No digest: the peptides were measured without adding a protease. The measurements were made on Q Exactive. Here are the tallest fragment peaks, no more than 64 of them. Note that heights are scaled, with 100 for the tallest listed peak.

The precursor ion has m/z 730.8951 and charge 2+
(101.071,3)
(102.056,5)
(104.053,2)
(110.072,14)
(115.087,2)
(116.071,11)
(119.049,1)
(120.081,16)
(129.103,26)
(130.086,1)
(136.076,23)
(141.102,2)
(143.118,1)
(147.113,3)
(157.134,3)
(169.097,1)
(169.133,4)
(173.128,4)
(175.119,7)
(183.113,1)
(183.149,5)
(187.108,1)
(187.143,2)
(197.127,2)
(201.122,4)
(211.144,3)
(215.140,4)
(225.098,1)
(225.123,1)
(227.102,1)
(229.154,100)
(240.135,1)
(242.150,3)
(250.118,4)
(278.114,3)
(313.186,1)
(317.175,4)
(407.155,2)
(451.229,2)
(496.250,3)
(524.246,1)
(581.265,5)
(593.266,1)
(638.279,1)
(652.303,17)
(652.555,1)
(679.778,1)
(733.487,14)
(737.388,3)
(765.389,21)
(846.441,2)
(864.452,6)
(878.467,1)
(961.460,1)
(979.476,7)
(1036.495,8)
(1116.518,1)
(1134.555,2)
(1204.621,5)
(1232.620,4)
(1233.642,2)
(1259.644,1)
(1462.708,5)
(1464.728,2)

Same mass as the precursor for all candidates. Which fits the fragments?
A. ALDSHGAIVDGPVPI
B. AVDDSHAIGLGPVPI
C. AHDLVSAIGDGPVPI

Select A (ALDSHGAIVDGPVPI). Totals of matched b and y ions: 9 for A, 4 for B and 5 for C.

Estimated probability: 99%
Ions assigned: 229.154 y2; 524.246 b5; 581.265 b6; 652.303 b7; 765.389 b8; 864.452 b9; 979.476 b10; 1036.495 b11; 1232.620 b13; 211.144 y2-18; 846.441 b9-18; 961.460 b10-18; 157.134 a2; 496.250 a5; 737.388 a8; 1204.621 a13; 169.133 int(PV-28); 197.127 int(PV); 225.098 int(SH); 242.150 int(GAI); 110.072 Imm-H